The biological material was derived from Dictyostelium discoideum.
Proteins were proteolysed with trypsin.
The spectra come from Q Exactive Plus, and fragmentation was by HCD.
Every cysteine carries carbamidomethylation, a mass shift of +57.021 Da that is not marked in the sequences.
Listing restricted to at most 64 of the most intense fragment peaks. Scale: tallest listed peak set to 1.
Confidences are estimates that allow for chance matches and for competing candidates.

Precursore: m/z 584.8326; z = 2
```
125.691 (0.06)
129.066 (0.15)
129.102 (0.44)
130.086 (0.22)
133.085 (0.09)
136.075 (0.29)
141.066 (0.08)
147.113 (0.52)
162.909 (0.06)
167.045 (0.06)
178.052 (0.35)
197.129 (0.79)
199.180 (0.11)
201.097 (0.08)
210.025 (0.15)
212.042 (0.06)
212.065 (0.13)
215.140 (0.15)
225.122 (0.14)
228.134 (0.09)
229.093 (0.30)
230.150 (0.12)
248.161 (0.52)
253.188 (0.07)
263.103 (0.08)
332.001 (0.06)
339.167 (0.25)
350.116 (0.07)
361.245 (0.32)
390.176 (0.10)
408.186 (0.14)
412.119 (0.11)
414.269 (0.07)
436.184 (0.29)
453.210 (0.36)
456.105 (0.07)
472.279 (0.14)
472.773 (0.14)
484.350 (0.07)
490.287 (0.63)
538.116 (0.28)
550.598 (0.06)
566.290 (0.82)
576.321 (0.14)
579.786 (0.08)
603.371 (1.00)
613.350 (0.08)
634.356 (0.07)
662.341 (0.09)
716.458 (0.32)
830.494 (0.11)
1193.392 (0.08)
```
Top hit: (pyro)-QINNLLELTK [confident, 99%]
Modified residues: cyclisation to pyroglutamate on the N-terminus | Calculated mass: 1167.6499 Da | Error: +0.6 ppm | Bonds covered: 8 of 9 | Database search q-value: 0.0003 | Protein match: 26S proteasome non-ATPase regulatory subunit 14 (psmD14, Q86IJ1) | Residues the ladder does not order: Q1-I2
What each peak is: 129.102 (y1-H2O) | 130.086 (y1-NH3) | 147.113 (y1) | 197.129 (a2) | 201.097 (internal-NN-CO) | 215.140 (internal-LT) | 225.122 (b2) | 228.134 (internal-IN) | 229.093 (internal-NN) | 230.150 (y2-H2O) | 248.161 (y2) | 339.167 (b3) | 361.245 (y3) | 436.184 (b4-NH3) | 453.210 (b4) | 472.279 (y4-H2O) | 472.773 (y8++) | 490.287 (y4) | 566.290 (b5) | 576.321 (parent-NH3++) | 603.371 (y5) | 662.341 (b6-NH3) | 716.458 (y6) | 830.494 (y7)